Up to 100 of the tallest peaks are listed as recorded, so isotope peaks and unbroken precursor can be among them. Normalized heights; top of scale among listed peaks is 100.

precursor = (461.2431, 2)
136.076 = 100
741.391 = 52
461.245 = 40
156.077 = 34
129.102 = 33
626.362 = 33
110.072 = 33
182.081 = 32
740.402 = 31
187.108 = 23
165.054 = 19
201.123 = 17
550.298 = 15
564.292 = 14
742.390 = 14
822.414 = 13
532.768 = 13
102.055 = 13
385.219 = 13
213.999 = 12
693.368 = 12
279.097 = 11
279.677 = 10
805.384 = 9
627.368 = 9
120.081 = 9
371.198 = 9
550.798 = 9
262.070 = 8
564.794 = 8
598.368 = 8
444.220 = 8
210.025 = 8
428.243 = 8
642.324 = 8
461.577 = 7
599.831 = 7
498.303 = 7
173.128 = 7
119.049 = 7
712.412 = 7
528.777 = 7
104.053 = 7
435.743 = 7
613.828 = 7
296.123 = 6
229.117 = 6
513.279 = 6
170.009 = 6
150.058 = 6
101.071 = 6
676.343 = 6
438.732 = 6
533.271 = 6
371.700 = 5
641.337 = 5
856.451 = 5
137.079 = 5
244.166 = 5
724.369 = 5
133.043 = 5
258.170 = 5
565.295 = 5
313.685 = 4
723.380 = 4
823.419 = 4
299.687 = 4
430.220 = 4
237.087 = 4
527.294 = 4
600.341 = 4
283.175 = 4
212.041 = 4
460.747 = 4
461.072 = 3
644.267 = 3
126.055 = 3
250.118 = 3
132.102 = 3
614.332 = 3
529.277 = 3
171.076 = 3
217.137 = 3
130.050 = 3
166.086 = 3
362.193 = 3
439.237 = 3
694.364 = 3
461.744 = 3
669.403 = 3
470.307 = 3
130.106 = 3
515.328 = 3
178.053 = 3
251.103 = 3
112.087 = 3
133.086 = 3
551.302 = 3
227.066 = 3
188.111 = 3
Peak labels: 101.071 imm(Q), 102.055 imm(E), 112.087 imm(R-17), 136.076 imm(Y), 137.079 imm(Y)+i, 182.081 y1, 201.123 a2, 229.117 b2, 279.097 y2-17, 296.123 y2, 313.685 b5^2, 362.193 b6-17^2, 385.219 b3, 461.245 prec^2, 461.744 prec^2+i, 470.307 a4, 498.303 b4, 527.294 int ERIQ, 598.368 a5, 626.362 b5, 627.368 b5+i, 676.343 y5-17, 693.368 y5, 712.412 a6, 723.380 b6-17, 740.402 b6, 805.384 y6-17, 822.414 y6, 823.419 y6+i
Top candidate: VERIQNY 0.99
Error: +0.1 ppm; Intensity explained: 42%; Bond coverage: 6 of 6; From protein: Superkiller complex protein 3 (SKIC3, Q6PGP7); Location: 973-979; Neutral mass: 920.472 Da

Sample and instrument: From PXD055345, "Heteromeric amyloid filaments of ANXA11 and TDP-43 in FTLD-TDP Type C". The sample was prepared from Homo sapiens. Recorded for this sample: material: prefrontal cortex, sarkosyl-insoluble filament extract; clinical group: FTLD-TDP type C; extract: sarkosyl-insoluble, chymotrypsin digest; fraction: 1. Protein cleavage by chymotrypsin. Mass spectrometer: Q Exactive Plus. Fragmentation method: HCD.